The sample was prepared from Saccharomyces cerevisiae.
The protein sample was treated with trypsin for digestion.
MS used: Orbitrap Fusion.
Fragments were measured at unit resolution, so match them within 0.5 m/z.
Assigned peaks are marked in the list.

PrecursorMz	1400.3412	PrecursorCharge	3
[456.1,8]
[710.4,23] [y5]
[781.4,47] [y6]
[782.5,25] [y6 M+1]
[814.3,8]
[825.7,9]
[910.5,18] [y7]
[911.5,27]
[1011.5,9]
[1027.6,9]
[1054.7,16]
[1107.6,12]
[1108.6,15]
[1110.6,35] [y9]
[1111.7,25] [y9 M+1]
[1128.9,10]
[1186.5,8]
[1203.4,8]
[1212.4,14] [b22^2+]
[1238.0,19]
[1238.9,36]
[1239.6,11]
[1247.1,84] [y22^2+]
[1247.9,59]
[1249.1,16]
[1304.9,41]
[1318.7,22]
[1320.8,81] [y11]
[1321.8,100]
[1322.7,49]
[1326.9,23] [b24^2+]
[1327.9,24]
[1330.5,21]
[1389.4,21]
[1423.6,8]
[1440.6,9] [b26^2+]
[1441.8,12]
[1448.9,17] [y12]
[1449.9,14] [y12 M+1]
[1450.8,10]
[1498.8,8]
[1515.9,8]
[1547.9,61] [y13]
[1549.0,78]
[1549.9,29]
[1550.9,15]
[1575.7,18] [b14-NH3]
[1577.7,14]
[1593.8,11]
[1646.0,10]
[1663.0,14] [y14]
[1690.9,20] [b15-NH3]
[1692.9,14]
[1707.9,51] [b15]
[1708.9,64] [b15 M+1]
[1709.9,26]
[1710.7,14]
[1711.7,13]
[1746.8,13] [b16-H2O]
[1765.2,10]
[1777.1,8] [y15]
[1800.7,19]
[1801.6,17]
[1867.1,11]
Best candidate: NPFNKPNIETGENHN(+0.98)GQSISNENDVKPISIEAPQFYR
How sure: 40%
Could also be: NPFNKPNIETGENHNGQSISN(+0.98)ENDVKPISIEAPQFYR (15%); NPFNKPNIETGENHNGQ(+0.98)SISNENDVKPISIEAPQFYR (10%); NPFNKPNIETGENHNGQSISNEN(+0.98)DVKPISIEAPQFYR (10%); something else (25%)
The fragments leave the site open.
Measured neutral mass: 4198.002 Da